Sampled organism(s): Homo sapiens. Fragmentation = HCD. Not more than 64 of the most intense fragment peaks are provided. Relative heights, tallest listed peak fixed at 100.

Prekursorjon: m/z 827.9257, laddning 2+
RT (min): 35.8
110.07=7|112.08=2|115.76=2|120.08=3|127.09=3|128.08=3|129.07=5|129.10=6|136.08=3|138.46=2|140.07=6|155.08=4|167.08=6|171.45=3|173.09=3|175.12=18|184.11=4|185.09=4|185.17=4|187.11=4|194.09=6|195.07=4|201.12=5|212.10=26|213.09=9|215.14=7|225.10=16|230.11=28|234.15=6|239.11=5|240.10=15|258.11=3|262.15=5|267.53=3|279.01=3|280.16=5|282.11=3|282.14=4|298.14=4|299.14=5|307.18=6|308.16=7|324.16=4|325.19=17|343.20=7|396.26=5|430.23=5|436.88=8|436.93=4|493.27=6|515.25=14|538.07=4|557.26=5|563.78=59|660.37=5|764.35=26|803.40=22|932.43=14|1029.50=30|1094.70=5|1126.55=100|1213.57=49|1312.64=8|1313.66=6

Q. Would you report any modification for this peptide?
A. No, nothing to report.

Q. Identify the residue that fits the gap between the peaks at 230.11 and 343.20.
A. A residue mass of 113.08, that of leucine or isoleucine (L/I), matches the observed gap of 113.09.

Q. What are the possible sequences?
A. QTLVSPPEGNQEISR
How sure: firm, 99%
Runners-up: none

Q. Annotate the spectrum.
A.
175.12 y1
262.15 y2
803.40 y7
932.43 y8
1029.50 y9
515.25 y9²⁺
1126.55 y10
563.78 y10²⁺
1213.57 y11
1312.64 y12
230.11 b2
343.20 b3
212.10 b2-H2O
213.09 b2-NH3
325.19 b3-H2O
167.08 int(SP-H2O)
185.09 int(SP)
187.11 int(VS)
201.12 int(IS)
215.14 int(TL)
240.10 int(QE-H2O)
258.11 int(QE)
324.16 int(PPE)

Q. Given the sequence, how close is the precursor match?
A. Calc. m/z 827.9234, error +2.8 ppm.

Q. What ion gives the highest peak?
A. m/z 1126.55 corresponds to y10, i.e. the last 10 residues (PPEGNQEISR), charge 1+.

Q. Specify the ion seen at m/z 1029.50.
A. The ion y9 accounts for m/z 1029.50: the last 9 residues (PEGNQEISR), charge 1+.

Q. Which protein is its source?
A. Ceramide transfer protein (CERT1, Q9Y5P4), residues 556 to 570.